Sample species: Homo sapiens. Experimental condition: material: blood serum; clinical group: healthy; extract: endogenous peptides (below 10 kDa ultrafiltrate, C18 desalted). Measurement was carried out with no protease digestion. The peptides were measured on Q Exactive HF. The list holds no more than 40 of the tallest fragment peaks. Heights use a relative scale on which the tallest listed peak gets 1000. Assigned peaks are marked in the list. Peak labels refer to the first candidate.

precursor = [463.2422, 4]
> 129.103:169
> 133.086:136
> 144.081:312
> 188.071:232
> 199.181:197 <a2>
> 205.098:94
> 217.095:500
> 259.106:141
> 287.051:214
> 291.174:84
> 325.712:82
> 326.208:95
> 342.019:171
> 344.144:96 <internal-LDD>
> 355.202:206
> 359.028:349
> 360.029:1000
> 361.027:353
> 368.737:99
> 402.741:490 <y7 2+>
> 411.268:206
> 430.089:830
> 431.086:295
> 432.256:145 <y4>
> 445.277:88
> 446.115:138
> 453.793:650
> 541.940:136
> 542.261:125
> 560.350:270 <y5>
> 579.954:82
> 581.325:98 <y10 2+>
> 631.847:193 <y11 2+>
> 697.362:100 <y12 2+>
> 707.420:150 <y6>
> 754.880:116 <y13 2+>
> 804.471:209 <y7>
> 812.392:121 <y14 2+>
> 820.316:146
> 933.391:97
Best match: LLDDMTKNDPFKARVS (confidence 99%)
Modified residues: none
Monoisotopic mass: 1848.9404 Da
Intensity explained: 24%
Bonds covered: 9 of 15
Protein's organism: Homo sapiens
Stretches of unproven order: K7-D9, A13-S16